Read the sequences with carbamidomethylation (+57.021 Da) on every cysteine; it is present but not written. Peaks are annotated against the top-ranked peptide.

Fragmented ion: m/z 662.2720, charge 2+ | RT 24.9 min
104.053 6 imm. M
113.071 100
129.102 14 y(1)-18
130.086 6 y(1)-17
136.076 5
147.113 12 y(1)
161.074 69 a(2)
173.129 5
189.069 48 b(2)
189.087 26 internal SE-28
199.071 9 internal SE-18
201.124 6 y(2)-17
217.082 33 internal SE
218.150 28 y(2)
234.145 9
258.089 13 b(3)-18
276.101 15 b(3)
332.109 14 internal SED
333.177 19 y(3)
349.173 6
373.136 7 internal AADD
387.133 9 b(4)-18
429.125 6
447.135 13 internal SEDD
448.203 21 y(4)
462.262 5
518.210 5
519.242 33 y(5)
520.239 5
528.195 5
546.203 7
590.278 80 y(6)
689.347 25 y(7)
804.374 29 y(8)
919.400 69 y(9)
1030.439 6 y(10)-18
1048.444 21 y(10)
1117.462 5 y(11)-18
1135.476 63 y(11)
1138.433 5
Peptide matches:
* GMSEDDVAADDAK (prob. 0.99)
Calculated monoisotopic mass: 1322.5296 Da | Mass error: -0.1 ppm | Cleavages seen: 11 of 12 | Source protein: Sec-independent protein translocase protein TatA (tatA, A0A3G8M3N6) | Observed mass: 1322.529 Da | Residues the ladder does not order: G1-M2

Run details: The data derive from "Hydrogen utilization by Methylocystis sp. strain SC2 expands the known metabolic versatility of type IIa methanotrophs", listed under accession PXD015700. Sample organism: Methylocystis hydrogenophila. Conditions of this sample: strain: SC2; material: cells. Proteolysis was carried out with trypsin. The measurements were made on Q Exactive.